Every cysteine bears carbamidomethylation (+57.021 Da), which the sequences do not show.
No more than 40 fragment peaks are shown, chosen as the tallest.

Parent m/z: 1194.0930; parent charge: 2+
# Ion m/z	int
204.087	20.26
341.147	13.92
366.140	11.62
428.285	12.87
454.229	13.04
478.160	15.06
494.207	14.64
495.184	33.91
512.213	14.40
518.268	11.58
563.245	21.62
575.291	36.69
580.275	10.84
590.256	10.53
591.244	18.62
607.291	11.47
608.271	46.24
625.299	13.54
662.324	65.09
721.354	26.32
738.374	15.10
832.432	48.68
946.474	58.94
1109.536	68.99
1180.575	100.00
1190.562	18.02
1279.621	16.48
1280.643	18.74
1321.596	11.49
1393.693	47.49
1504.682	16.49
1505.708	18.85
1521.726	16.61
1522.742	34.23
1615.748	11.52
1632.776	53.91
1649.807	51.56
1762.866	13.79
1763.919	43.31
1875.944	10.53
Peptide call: NGPNELIQQNVAYNGLSGGWQK
Probability: 99%
Other contenders: none found
Chemical formula: C104H159N31O34; Explained intensity: 76%; Cleavages seen: 13 of 21; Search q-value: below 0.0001; Protein match: Glycoside hydrolase family 43 protein (SMACR_03020, A0A8S8ZKN7); Organism: Sordaria macrospora; Precursor neutral mass: 2386.171 Da; Stretches of unproven order: N1-E5, G15-L16, G19-K22
Marked peaks: internal PNE = 341.147 | b4-NH3 = 366.140 | internal PNEL = 454.229 | b5-H2O = 494.207 | b5-NH3 = 495.184 | b5 = 512.213 | y4 = 518.268 | y5 = 575.291 | b6-H2O = 607.291 | b6-NH3 = 608.271 | b6 = 625.299 | y6 = 662.324 | b7-NH3 = 721.354 | b7 = 738.374 | y8 = 832.432 | y9 = 946.474 | y10 = 1109.536 | y11 = 1180.575 | b11-NH3 = 1190.562 | y12 = 1279.621 | y13 = 1393.693 | y14 = 1521.726 | y15-NH3 = 1632.776 | y15 = 1649.807 | y16 = 1762.866 | y17 = 1875.944

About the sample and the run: Species: Sordaria macrospora. Sample conditions: strain: R19027 (wild type); genotype: wild type; genome: PRJNA391581; material: mycelium; time: 7 days; medium: BMM liquid medium; method: trypsin digestion, pH 8. Digestion: trypsin.